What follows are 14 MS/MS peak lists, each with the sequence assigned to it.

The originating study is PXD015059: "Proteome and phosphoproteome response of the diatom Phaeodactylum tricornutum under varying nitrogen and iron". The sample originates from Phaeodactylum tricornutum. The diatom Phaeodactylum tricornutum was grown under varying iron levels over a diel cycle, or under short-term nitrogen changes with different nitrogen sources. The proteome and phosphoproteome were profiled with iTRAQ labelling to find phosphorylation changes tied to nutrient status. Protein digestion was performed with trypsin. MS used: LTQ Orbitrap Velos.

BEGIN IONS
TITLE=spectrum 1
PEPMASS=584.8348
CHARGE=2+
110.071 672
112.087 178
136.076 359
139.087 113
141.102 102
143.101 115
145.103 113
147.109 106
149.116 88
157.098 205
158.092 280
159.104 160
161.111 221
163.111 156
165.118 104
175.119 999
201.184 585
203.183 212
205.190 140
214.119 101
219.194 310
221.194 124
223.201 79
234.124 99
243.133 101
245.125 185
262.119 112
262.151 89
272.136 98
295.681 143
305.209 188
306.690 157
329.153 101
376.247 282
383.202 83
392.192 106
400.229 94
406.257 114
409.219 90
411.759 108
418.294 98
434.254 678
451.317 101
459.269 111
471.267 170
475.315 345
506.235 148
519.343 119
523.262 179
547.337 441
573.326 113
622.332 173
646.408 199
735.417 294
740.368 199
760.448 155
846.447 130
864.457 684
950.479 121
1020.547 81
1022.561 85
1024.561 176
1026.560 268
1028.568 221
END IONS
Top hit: (itraq8)-ELVNFSR
P(correct): 99%
Other possibilities: none in contention
Formula: C45[13C]7H85N14[15N]O15
Cleavages seen: 6 of 6
Order taken from the database: none
Fragment matches: 175.119 y(1), 434.254 b(1), 547.337 b(2), 735.417 y(6), 158.092 y(1)-NH3, 646.408 b(3), 245.125 y(2)-NH3, 523.262 y(4), 112.087 Imm-R-NH3, 622.332 y(5), 760.448 b(4), 506.235 y(4)-NH3, 519.343 a(2), 406.257 a(1), 392.192 y(3)-NH3, 409.219 y(3), 262.151 y(2)

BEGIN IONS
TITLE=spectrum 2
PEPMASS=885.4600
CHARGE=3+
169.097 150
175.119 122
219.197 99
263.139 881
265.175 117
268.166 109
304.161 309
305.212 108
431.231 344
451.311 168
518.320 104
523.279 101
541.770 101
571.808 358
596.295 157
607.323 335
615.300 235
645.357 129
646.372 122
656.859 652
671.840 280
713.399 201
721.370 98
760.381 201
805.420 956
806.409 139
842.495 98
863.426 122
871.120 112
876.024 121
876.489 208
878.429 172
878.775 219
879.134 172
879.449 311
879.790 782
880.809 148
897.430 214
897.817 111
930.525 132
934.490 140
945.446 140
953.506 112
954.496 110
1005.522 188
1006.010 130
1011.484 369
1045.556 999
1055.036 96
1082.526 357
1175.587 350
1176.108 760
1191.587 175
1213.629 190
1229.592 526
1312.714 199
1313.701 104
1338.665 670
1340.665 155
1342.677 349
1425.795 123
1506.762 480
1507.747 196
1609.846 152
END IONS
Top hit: (itraq8)-GGVQGNLDPAVLFANHDVIEER
P(correct): 99%
Other possibilities: none in contention
Formula: C109[13C]7H184N33[15N]O37
Cleavages seen: 15 of 21
Order taken from the database: G1-V3, G5-L7, P9-A10, I19-E20
Fragment matches: 1045.556 b(8), 805.420 y(14)++, 879.790 parent-NH3+++, 1176.108 b(20)++, 1229.592 y(10), 1011.484 y(8), 1082.526 y(9), 1342.677 y(11), 879.449 parent-H2O+++, 304.161 y(2), 671.840 y(11)++, 615.300 y(10)++, 897.430 y(7), 760.381 y(6), 1312.714 b(11), 1213.629 b(10), 1005.522 b(17)++, 1609.846 y(14), 169.097 int(PA), 930.525 b(7), 645.357 y(5), 1425.795 b(12), 175.119 y(1), 646.372 b(4), 268.166 int(PAV), 305.212 intact tag, 518.320 b(3), 541.770 y(9)++, 721.370 y(12)++, 1055.036 b(18)++

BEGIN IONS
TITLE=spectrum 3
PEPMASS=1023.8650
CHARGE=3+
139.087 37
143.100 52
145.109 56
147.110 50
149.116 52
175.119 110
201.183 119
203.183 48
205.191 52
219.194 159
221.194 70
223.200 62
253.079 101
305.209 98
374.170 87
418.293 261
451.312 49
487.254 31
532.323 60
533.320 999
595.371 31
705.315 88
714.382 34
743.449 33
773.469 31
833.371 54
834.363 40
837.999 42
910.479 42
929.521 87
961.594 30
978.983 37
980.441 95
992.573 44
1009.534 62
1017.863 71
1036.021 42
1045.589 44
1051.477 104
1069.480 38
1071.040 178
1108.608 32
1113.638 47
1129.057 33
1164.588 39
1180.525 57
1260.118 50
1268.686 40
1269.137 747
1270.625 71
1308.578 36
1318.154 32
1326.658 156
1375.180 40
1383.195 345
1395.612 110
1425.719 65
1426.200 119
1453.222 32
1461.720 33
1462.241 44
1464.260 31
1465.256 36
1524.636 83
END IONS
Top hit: (itraq8)-LDPLADALK(itraq8)ESQEAFQGSEQER
P(correct): 99%
Other possibilities: none in contention
Formula: C118[13C]14H213N35[15N]2O46
Cleavages seen: 14 of 21
Order taken from the database: P3-L4, A5-D6, A7-L8, G17-E21
Fragment matches: 533.320 b(2), 1269.137 y(20)++, 418.293 b(1), 1071.040 y(16)++, 1326.658 y(21)++, 1395.612 y(12), 175.119 y(1), 1051.477 y(9), 305.209 intact tag, 980.441 y(8), 705.315 y(6), 929.521 b(6), 1524.636 y(13), 1017.863 parent-H2O+++, 1180.525 y(10), 833.371 y(7), 1260.118 y(20)-H2O++, 1113.638 b(8), 1045.589 b(14)++, 837.999 b(10)++, 978.983 y(14)++, 1308.578 y(11), 743.449 b(4), 1318.154 y(21)-NH3++, 773.469 b(9)++

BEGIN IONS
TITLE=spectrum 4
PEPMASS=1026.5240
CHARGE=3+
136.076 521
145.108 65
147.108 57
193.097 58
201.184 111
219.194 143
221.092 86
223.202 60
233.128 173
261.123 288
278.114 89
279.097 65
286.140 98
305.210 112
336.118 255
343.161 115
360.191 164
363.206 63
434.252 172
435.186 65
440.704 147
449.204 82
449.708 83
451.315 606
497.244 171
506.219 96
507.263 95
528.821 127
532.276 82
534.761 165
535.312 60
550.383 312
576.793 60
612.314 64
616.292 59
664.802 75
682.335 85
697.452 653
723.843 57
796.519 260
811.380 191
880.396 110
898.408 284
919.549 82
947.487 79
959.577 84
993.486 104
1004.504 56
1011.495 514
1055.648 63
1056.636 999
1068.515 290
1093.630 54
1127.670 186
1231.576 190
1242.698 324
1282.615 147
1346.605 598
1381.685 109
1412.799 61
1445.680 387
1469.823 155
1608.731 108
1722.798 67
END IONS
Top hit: (itraq8)-ETM(ox)ESIGYDVYGGIDAPYVFVK(itraq8)
P(correct): 99%
Other possibilities: none in contention
Formula: C127[13C]14H213N29[15N]2O43S
Cleavages seen: 19 of 21
Order taken from the database: T2-M3, G13-I14
Fragment matches: 1056.636 y(6), 697.452 y(3), 451.315 y(1), 1346.605 b(9), 136.076 Imm-Y, 1011.495 b(6), 1445.680 b(10), 1242.698 y(8), 550.383 y(2), 1068.515 b(7), 261.123 int(PY), 898.408 b(5), 796.519 y(4), 336.118 int(GYD), 811.380 b(4), 1231.576 b(8), 1127.670 y(7), 233.128 int(PY-CO), 434.252 b(1), 360.191 int(PYV), 1469.823 y(11), 528.821 y(6)++, 343.161 int(GGID), 305.210 intact tag, 880.396 b(5)-H2O, 1608.731 b(11), 993.486 b(6)-H2O, 286.140 int(GID), 278.114 int(YGG), 221.092 int(GY), 682.335 b(3), 959.577 y(5), 449.204 int(IGYD), 279.097 int(YD), 435.186 int(GYDV), 1412.799 y(10), 193.097 int(GY-CO)

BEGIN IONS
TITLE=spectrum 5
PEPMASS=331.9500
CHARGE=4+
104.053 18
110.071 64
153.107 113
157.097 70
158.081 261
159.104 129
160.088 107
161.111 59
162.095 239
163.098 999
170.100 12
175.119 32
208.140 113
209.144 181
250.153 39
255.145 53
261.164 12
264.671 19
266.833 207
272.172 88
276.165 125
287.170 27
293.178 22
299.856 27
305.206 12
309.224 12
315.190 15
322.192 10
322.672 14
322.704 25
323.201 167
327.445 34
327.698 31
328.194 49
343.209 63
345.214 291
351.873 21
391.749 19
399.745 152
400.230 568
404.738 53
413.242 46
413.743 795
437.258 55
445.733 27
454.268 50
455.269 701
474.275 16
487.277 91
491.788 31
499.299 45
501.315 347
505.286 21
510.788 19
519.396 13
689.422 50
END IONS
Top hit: (itraq8)-IRDHVGAPR
P(correct): 99%
Other possibilities: none in contention
Formula: C50[13C]7H97N20[15N]O15
Cleavages seen: 6 of 8
Order taken from the database: I1-D3
Fragment matches: 413.743 b(4)++, 400.230 y(4), 345.214 b(3)++, 276.165 b(4)+++, 272.172 y(2), 110.071 Imm-H, 343.209 y(3), 255.145 y(2)-NH3, 404.738 b(4)-H2O++, 689.422 b(3), 454.268 b(5)-H2O++, 328.194 b(6)+++, 499.299 y(5), 250.153 y(5)++, 327.445 parent-H2O++++, 175.119 y(1), 491.788 b(6)++, 327.698 parent-H2O++++ 13C, 445.733 y(8)-NH3++, 351.873 b(7)+++

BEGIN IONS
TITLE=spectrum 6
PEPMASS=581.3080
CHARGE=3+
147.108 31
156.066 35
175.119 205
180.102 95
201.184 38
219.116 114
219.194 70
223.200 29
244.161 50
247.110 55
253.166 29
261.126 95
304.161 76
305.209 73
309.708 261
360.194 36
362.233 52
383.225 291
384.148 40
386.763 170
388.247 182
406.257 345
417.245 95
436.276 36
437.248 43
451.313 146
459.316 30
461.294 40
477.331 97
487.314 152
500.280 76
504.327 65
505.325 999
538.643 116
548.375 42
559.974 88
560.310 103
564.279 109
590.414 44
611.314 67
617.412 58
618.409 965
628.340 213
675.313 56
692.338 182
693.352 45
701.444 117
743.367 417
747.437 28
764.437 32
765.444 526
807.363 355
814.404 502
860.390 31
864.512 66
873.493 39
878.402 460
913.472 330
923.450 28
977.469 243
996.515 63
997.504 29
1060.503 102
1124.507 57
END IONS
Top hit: (itraq8)-TVLM(ox)VADQM(ox)LER
P(correct): 99%
Other possibilities: none in contention
Formula: C66[13C]7H128N19[15N]O24S2
Cleavages seen: 11 of 11
Order taken from the database: none
Fragment matches: 505.325 b(2), 618.409 b(3), 765.444 b(4), 814.404 y(7)-CH4SO, 878.402 y(7), 743.367 y(6)-CH4SO, 807.363 y(6), 406.257 b(1), 913.472 y(8)-CH4SO, 977.469 y(8), 628.340 y(5)-CH4SO, 175.119 y(1), 692.338 y(5), 487.314 b(2)-H2O, 701.444 b(4)-CH4SO, 219.116 int(M(ox)V-CO), 564.279 y(4), 560.310 parent-CH4SO+++ 13C, 1060.503 y(9)-CH4SO, 477.331 a(2), 417.245 y(3), 261.126 int(LM(ox)), 559.974 parent-CH4SO+++, 500.280 y(4)-CH4SO, 304.161 y(2), 305.209 intact tag, 864.512 b(5), 1124.507 y(9), 675.313 y(5)-NH3, 247.110 int(M(ox)V), 590.414 a(3), 360.194 int(VLM(ox)), 860.390 y(7)-H2O, 747.437 b(4)-H2O

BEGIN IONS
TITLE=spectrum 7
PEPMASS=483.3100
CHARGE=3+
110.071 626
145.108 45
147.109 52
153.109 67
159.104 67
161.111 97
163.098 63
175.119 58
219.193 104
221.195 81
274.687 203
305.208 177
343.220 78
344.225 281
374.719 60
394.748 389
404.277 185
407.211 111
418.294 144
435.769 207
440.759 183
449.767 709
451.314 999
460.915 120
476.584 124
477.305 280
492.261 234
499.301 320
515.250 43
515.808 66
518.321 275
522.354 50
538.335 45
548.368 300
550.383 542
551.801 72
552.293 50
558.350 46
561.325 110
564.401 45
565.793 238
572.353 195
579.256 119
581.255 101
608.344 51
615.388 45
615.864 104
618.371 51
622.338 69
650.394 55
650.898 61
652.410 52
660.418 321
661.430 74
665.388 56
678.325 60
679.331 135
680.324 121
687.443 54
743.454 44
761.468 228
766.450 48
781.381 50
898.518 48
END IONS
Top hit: (itraq8)-IIETHVK(itraq8)
P(correct): 95%
Other possibilities: none in contention
Formula: C52[13C]14H114N16[15N]2O17
Cleavages seen: 5 of 6
Order taken from the database: I2-E3
Fragment matches: 451.314 y(1), 449.767 b(5)++, 110.071 Imm-H, 550.383 y(2), 394.748 y(4)++, 660.418 b(3), 499.301 b(6)++, 344.225 y(3)++, 477.305 parent-H2O+++, 761.468 b(4), 440.759 b(5)-H2O++, 305.208 intact tag, 418.294 b(1), 515.808 y(6)++, 687.443 y(3), 898.518 b(5), 743.454 b(4)-H2O

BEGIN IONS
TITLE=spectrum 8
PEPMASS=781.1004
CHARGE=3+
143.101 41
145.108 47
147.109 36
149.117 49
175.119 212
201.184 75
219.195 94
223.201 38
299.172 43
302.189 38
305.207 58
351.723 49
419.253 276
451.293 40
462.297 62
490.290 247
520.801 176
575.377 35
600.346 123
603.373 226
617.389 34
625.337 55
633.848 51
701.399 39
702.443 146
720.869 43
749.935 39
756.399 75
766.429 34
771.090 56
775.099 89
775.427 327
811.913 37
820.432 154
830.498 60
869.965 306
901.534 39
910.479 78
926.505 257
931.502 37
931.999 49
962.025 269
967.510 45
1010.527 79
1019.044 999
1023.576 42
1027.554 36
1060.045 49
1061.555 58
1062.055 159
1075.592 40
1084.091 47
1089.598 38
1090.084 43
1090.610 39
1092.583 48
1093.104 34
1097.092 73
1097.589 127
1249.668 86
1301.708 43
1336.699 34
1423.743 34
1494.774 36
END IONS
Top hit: (itraq8)-NAIVQASSPELGNRPQSIR
P(correct): 99%
Other possibilities: none in contention
Formula: C92[13C]7H169N32[15N]O32
Cleavages seen: 11 of 18
Order taken from the database: P9-E10, L11-R14, P15-S17
Fragment matches: 1019.044 b(17)-NH3++, 775.427 parent-NH3+++, 869.965 y(16)++, 419.253 b(1), 962.025 y(18)++, 926.505 y(17)++, 490.290 b(2), 603.373 b(3), 175.119 y(1), 520.801 y(9)++, 820.432 y(15)++, 702.443 b(4), 600.346 y(5), 775.099 parent-H2O+++, 1249.668 y(11)-NH3, 910.479 y(8)-NH3, 756.399 y(14)++, 462.297 a(2), 830.498 b(5), 625.337 y(11)-NH3++, 633.848 y(11)++, 1084.091 b(18)++, 720.869 y(13)++, 299.172 int(VQA), 1301.708 b(10), 1023.576 y(9)-NH3, 1075.592 b(8), 901.534 b(6), 811.913 y(15)-NH3++, 1494.774 y(14)-NH3, 1027.554 b(17)++, 575.377 a(3), 1423.743 y(13)-NH3, 1336.699 y(12)-NH3

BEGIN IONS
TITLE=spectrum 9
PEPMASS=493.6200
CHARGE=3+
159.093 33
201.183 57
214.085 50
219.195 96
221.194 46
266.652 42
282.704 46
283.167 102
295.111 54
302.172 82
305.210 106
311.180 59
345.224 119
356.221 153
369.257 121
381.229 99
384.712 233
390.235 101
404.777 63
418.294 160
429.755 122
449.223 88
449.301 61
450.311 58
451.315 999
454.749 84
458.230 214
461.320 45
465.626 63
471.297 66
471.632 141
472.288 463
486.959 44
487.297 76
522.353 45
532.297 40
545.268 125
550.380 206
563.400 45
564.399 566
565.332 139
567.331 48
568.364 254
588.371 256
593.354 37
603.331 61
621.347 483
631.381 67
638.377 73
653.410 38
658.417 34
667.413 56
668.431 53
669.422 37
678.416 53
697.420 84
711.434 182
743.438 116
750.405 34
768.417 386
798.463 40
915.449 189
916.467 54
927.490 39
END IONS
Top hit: (itraq8)-SGTAFM(ox)LK(itraq8)
P(correct): 98%
Other possibilities: none in contention
Formula: C52[13C]14H111N15[15N]2O18S
Cleavages seen: 4 of 7
Order taken from the database: S1-A4
Fragment matches: 451.315 y(1), 564.399 y(2), 621.347 b(4), 472.288 parent-CH4SO+++, 768.417 b(5), 915.449 b(6), 711.434 y(3), 356.221 y(3)++, 429.755 y(4)++, 305.210 intact tag, 603.331 b(4)-H2O, 282.704 y(2)++, 532.297 b(3)-H2O, 593.354 a(4), 750.405 b(5)-H2O

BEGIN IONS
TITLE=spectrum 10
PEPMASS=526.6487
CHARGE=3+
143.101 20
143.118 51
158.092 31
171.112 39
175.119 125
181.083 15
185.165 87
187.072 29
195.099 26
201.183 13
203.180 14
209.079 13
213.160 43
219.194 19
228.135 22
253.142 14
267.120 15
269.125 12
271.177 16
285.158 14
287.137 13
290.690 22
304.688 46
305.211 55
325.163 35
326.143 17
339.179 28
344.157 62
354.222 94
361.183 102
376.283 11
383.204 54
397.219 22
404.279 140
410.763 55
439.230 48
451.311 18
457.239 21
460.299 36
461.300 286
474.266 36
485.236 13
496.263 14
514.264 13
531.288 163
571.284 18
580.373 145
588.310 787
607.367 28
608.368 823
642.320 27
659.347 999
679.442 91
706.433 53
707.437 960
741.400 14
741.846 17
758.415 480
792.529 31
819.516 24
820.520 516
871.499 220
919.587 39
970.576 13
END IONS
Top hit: (itraq8)-VGFVLVAGGLGER
P(correct): 99%
Other possibilities: none in contention
Formula: C65[13C]7H120N19[15N]O19
Cleavages seen: 11 of 12
Order taken from the database: G11-E12
Fragment matches: 659.347 y(7), 707.437 b(4), 608.368 b(3), 588.310 y(6), 820.520 b(5), 758.415 y(8), 461.300 b(2), 871.499 y(9), 531.288 y(5), 580.373 a(3), 404.279 b(1), 175.119 y(1), 361.183 y(3), 679.442 a(4), 185.165 int(VL-CO), 344.157 y(3)-NH3, 305.211 intact tag, 143.118 int(VA-CO), 213.160 int(VL), 919.587 b(6), 171.112 int(VA), 474.266 y(4), 792.529 a(5), 158.092 y(1)-NH3, 187.072 int(GE), 642.320 y(7)-NH3, 228.135 int(VAG), 457.239 y(4)-NH3, 571.284 y(6)-NH3, 285.158 int(VAGG), 514.264 y(5)-NH3, 287.137 y(2)-NH3, 970.576 y(10), 376.283 a(1)

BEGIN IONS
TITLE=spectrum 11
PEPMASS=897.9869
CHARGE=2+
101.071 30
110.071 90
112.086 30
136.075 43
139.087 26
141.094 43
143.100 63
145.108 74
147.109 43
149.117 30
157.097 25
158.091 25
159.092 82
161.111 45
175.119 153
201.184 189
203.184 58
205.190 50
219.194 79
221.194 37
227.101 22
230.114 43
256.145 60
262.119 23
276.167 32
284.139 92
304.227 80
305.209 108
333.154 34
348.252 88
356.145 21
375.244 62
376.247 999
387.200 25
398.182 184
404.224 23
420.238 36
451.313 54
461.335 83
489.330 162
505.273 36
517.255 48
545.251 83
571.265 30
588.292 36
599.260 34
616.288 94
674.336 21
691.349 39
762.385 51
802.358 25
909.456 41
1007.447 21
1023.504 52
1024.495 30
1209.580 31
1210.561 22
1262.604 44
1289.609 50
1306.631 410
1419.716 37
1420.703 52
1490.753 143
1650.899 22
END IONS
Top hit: (itraq8)-AIPWNFAWTQTR
P(correct): 99%
Other possibilities: none in contention
Formula: C78[13C]7H123N22[15N]O20
Cleavages seen: 11 of 11
Order taken from the database: none
Fragment matches: 376.247 b(1), 1306.631 y(10), 398.182 int(PWN), 489.330 b(2), 175.119 y(1), 616.288 int(PWNFA), 284.139 int(PW), 348.252 a(1), 461.335 a(2), 545.251 int(PWNF), 159.092 Imm-W, 256.145 int(PW-CO), 1023.504 y(8), 762.385 y(6), 1289.609 y(10)-NH3, 230.114 int(TQ), 909.456 y(7), 691.349 y(5), 1419.716 y(11), 505.273 y(4), 333.154 int(NFA), 276.167 y(2), 1209.580 y(9), 101.071 Imm-Q, 112.086 Imm-R-NH3, 387.200 y(3)-NH3, 158.091 y(1)-NH3, 262.119 int(NF), 404.224 y(3)

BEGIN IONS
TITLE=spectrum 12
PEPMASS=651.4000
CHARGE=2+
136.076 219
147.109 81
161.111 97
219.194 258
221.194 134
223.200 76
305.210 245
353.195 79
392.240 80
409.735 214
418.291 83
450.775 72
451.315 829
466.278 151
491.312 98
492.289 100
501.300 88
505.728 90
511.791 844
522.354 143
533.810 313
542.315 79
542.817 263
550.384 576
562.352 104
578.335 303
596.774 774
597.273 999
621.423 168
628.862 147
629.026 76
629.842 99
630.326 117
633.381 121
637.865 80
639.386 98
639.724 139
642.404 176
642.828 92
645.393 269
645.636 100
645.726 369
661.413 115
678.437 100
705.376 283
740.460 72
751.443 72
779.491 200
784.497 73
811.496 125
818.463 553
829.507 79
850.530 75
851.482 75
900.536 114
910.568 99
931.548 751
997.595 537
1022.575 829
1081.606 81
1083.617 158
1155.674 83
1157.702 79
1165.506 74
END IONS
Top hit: (itraq8)-SVAAFAK(itraq8)
P(correct): 90%
Other possibilities: none in contention
Formula: C46[13C]14H100N14[15N]2O15
Cleavages seen: 6 of 6
Order taken from the database: none
Fragment matches: 451.315 y(1), 305.210 intact tag, 642.404 parent-H2O++, 522.354 y(2), 811.496 y(5), 633.381 b(4), 562.352 b(3), 910.568 y(6), 491.312 b(2), 392.240 b(1), 851.482 b(6), 740.460 y(4)

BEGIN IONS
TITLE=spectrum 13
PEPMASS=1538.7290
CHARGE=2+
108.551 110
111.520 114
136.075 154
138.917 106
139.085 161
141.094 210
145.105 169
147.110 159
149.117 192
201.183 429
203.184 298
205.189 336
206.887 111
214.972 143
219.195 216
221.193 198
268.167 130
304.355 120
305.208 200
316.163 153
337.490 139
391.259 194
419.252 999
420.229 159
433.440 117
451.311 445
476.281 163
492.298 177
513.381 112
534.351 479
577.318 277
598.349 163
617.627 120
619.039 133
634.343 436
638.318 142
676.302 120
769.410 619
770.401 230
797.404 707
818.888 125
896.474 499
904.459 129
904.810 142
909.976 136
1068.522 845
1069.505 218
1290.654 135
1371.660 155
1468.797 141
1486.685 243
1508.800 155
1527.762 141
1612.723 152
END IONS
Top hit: (itraq8)-NTGGYVGDVGFDPLGFSDNFDM(ox)K(itraq8)
P(correct): 90%
Other possibilities: none in contention
Formula: C123[13C]14H202N32[15N]2O44S
Cleavages seen: 10 of 22
Order taken from the database: T2-G3, G7-D8, V9-F11, P13-D21
Fragment matches: 419.252 b(1), 1068.522 b(8), 797.404 b(5), 769.410 a(5), 896.474 b(6), 534.351 y(2)-CH4SO, 451.311 y(1), 634.343 b(4), 577.318 b(3), 1486.685 b(12), 305.208 intact tag, 391.259 a(1), 492.298 a(2), 598.349 y(2), 1371.660 b(11), 136.075 Imm-Y

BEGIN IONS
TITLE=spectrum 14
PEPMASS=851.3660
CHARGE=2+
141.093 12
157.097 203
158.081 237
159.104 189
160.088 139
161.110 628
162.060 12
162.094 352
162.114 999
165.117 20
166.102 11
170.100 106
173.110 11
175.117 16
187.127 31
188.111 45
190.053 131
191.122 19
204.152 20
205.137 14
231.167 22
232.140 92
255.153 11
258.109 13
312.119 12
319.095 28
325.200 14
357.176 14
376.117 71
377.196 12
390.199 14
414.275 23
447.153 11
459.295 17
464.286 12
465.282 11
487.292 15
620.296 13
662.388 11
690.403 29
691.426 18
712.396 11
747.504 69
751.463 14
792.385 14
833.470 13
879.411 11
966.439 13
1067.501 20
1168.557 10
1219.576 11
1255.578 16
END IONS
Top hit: (ac)-M(ox)EGASTTSSATSSVDGR
P(correct): 90%
Other possibilities: none in contention
Formula: C64H108N20O32S
Cleavages seen: 12 of 16
Order taken from the database: A10-T11, S12-D15
Fragment matches: 190.053 b(1), 232.140 y(2), 376.117 b(3), 319.095 b(2), 1067.501 y(11), 1255.578 y(13), 175.117 y(1), 792.385 y(8), 620.296 y(6), 966.439 y(10), 162.060 a(1), 312.119 b(3)-CH4SO, 447.153 b(4), 879.411 y(9), 1168.557 y(12)